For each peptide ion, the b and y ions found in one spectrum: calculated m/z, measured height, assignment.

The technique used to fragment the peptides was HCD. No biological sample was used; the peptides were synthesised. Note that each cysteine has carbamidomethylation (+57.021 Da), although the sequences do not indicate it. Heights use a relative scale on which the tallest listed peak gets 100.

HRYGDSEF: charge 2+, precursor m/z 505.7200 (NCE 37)
166.086 (86)[y1]  257.630 (5)[b4++]  294.167 (30)[b2]  315.143 (85)[b5++]  358.659 (43)[b6++]  423.180 (22)[b7++]  457.231 (3)[b3]  514.252 (8)[b4]  629.279 (100)[b5]  716.311 (31)[b6]
845.354 (35)[b7]  873.374 (10)[y7]

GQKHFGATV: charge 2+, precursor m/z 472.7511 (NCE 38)
110.071 (37)[imm H]  118.086 (67)[y1]  186.087 (37)[b2]  219.134 (100)[y2]  299.658 (3)[b5++]  328.169 (17)[b6++]  363.688 (10)[b7++]  451.241 (8)[b4]  494.261 (4)[y5]  598.310 (20)[b5]
631.320 (10)[y6]  655.331 (18)[b6]  726.368 (29)[b7]  759.415 (13)[y7]  827.416 (7)[b8]

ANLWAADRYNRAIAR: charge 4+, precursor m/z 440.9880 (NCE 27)
175.119 (1)[y1]  186.087 (18)[b2]  299.171 (2)[b3]  340.533 (8)[y8+++]  402.555 (8)[y10+++]  426.234 (100)[y11+++]  430.277 (1)[y4]  488.260 (85)[y12+++]  510.297 (3)[y8++]  525.955 (88)[y13+++]
529.611 (2)[b14+++]  563.969 (31)[y14+++]  638.847 (1)[y11++]

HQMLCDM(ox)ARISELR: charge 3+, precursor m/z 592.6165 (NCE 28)
175.119 (12)[y1]  266.125 (54)[b2]  288.203 (62)[y2]  397.165 (8)[b3]  496.271 (23)[y8++]  510.249 (4)[b4]  553.785 (4)[y9++]  617.362 (4)[y5]  633.800 (12)[y10++]  690.342 (23)[y11++]
744.823 (31)[b12++]  755.862 (100)[y12++]  785.307 (8)[b6]  801.365 (8)[b13++]  819.892 (65)[y13++]

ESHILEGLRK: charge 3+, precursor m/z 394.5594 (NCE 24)
147.113 (6)[y1]  208.653 (3)[y3++]  217.082 (4)[b2]  237.163 (77)[y4++]  290.658 (1)[b5++]  301.685 (8)[y5++]  303.214 (11)[y2]  354.141 (15)[b3]  358.227 (38)[y6++]  414.769 (33)[y7++]
416.298 (12)[y3]  467.225 (16)[b4]  473.319 (100)[y4]  483.298 (46)[y8++]  518.283 (19)[b9++]  526.814 (29)[y9++]  580.309 (9)[b5]  602.362 (46)[y5]  709.352 (4)[b6]  715.446 (17)[y6]
828.530 (5)[y7]

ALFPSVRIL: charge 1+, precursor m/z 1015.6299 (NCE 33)
185.128 (15)[b2]  245.186 (4)[y2]  332.197 (21)[b3]  401.287 (15)[y3]  429.250 (4)[b4]  500.355 (12)[y4]  516.282 (6)[b5]  615.350 (11)[b6]  684.440 (39)[y6]  771.451 (100)[b7]
831.509 (10)[y7]  884.535 (27)[b8]

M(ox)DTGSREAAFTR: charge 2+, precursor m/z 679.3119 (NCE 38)
175.119 (19)[y1]  263.070 (5)[b2]  276.167 (2)[y2]  423.235 (4)[y3]  425.730 (3)[y7++]  469.246 (1)[y8++]  494.272 (5)[y4]  497.757 (11)[y9++]  548.281 (100)[y10++]  565.309 (10)[y5]
605.794 (7)[y11++]  694.352 (10)[y6]  935.389 (2)[b9]

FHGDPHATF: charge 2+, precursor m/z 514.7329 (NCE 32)
166.086 (81)[y1]  267.134 (31)[y2]  285.135 (100)[b2]  346.151 (53)[b6++]  381.670 (31)[b7++]  432.193 (42)[b8++]  441.199 (39)[y8++]  457.183 (91)[b4]  475.230 (15)[y4]  572.283 (88)[y5]
744.331 (24)[y7]

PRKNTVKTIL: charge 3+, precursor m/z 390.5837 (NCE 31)
132.102 (100)[y1]  245.186 (10)[y2]  248.653 (13)[b4++]  254.161 (32)[b2]  299.177 (10)[b5++]  348.711 (17)[b6++]  382.256 (14)[b3]  412.759 (41)[b7++]  463.283 (47)[b8++]  474.329 (14)[y4]
496.299 (15)[b4]  519.825 (17)[b9++]  597.347 (15)[b5]  696.415 (28)[b6]  824.510 (32)[b7]

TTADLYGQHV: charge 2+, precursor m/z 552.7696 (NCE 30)
118.086 (10)[y1]  203.103 (53)[b2]  255.145 (52)[y2]  389.167 (26)[b4]  440.225 (54)[y4]  603.289 (79)[y5]  716.373 (33)[y6]  831.400 (56)[y7]  902.437 (100)[y8]  1003.484 (7)[y9]

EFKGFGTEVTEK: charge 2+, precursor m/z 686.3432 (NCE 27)
147.113 (13)[y1]  276.155 (6)[y2]  277.118 (5)[b2]  377.203 (18)[y3]  405.213 (5)[b3]  462.235 (7)[b4]  476.271 (10)[y4]  548.288 (84)[y10++]  605.314 (6)[y5]  609.303 (9)[b5]
621.822 (43)[y11++]  666.325 (1)[b6]  706.362 (5)[y6]  763.383 (36)[y7]  896.415 (3)[b8]  910.452 (20)[y8]  967.473 (100)[y9]  995.483 (4)[b9]  1095.568 (16)[y10]  1225.573 (4)[b11]